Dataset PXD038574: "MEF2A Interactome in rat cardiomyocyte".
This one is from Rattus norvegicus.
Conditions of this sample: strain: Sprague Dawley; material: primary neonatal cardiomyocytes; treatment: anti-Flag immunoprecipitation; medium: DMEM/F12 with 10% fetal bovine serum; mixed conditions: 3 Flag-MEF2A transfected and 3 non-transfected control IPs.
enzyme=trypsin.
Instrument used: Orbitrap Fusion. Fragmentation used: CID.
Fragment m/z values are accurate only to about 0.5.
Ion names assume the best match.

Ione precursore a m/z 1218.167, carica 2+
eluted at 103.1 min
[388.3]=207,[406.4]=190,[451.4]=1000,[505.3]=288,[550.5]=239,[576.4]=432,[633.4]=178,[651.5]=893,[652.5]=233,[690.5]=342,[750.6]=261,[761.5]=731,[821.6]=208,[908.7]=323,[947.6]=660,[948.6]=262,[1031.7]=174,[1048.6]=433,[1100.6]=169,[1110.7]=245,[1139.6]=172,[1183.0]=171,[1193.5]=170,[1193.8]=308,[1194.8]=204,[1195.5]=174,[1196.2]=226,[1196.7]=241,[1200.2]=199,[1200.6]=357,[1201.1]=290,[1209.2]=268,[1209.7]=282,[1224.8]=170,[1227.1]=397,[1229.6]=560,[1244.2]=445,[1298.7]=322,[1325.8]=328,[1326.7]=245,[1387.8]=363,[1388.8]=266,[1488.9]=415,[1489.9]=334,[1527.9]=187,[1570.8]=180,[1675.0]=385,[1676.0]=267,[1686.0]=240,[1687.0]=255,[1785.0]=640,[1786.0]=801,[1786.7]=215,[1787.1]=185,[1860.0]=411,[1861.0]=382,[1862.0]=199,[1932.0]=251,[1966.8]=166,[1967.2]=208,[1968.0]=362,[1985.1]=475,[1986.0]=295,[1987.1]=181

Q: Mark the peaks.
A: y(1) +K(+304.21) = 451.4, y(2) +V = 550.5, y(3) +T = 651.5, y(4) +V = 750.6, y(5) +A = 821.6, y(6) +S = 908.7, y(8) +TT = 1110.7, y(9) +N = 1224.8, y(10) +Y = 1387.8, y(11) +T = 1488.9, y(12) +W = 1675.0, y(15) +GGA = 1860.0, b(1) +(+304.21)-T = 406.4, b(2) +V = 505.3, b(3) +A = 576.4, b(4) +G = 633.4, b(5) +G = 690.5, b(6) +A = 761.5, b(7) +W = 947.6, b(8) +T = 1048.6, b(10) +YN = 1325.8, b(12) +TT = 1527.9, b(14) +SA = 1686.0, b(15) +V = 1785.0, b(17) +TV = 1985.1, y(14)-NH3 = 1786.0, b(17)-H2O = 1967.2, b(17)-NH3 = 1968.0, precursor-H2O 2+ = 1209.2, y(3) iso1 = 652.5, b(7) iso1 = 948.6, b(10) iso1 = 1326.7, y(10) iso1 = 1388.8, y(11) iso1 = 1489.9, y(12) iso1 = 1676.0, b(14) iso1 = 1687.0, y(15) iso1 = 1861.0, b(17) iso1 = 1986.0

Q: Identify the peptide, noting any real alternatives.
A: (+304.21)-TVAGGAWTYNTTSAVTVK(+304.21)
Certainty: confident

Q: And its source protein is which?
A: Large ribosomal subunit protein eL43 (Rpl37a, P61515), residues 63 to 80 (other genes whose proteins hold it: 2).

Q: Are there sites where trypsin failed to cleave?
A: No, none.

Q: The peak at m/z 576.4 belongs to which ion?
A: Ion: b(3). m/z: 576.4. Corresponds to the first 3 residues (TVA), charge 1+.